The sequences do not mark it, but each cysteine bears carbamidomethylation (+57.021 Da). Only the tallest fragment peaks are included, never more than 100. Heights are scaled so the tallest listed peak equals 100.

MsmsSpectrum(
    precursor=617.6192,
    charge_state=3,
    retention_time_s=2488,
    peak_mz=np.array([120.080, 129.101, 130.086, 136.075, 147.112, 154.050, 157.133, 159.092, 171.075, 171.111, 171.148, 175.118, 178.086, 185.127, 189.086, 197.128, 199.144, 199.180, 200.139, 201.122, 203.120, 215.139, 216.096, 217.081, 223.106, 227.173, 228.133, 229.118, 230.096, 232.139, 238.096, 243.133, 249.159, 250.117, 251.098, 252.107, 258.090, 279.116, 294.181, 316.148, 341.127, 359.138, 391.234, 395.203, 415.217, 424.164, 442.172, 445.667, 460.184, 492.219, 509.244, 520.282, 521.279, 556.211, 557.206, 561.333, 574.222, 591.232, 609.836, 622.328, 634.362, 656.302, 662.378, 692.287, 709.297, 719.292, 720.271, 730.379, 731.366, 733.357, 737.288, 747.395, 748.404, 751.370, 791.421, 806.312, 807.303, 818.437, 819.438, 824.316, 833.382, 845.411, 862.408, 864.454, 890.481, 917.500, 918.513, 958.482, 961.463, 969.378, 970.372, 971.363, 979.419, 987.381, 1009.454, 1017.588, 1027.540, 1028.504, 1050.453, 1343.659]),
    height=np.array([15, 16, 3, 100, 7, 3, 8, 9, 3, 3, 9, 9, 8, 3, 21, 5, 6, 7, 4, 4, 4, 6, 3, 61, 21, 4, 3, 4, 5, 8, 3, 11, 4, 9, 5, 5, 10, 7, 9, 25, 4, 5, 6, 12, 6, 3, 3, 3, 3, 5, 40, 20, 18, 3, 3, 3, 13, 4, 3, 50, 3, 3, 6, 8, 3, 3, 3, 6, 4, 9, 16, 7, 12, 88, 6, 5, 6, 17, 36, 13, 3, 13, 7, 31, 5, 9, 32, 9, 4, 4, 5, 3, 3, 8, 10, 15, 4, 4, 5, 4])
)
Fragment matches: imm(Y) (136.075), y1 (175.118), a2 (223.106), y2 (232.139), b2 (251.098), internal PCT-H2O (341.127), internal PCT (359.138), y3 (395.203), internal PCTT (460.184), y4-NH3 (492.219), y4 (509.244), internal PCTTN (574.222), y5 (622.328), y6-H2O (733.357), internal PCTTNY (737.288), y6 (751.370), b7-H2O (806.312), b7-NH3 (807.303), b7 (824.316), y7 (864.454), b8-H2O (969.378), b8 (987.381), y11 (1343.659)
First choice: YSPCTTNYLEINYGR (confident, 99%)
PTMs: only the fixed ones | Precursor error: +2.8 ppm | Explained intensity: 42% | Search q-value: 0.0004 | Neutral mass: 1849.836 Da | Order taken from the database: Y1-S2, P3-C4, T5-N7

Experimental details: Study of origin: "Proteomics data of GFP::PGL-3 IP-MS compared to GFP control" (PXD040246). Biological source: Caenorhabditis elegans. Recorded for this sample: material: embryos; treatment: heat stress (26 °C); extract: GFP-Trap immunoprecipitation. Proteins were cut into peptides with trypsin. Recorded with HCD fragmentation (instrument: Orbitrap Exploris 480).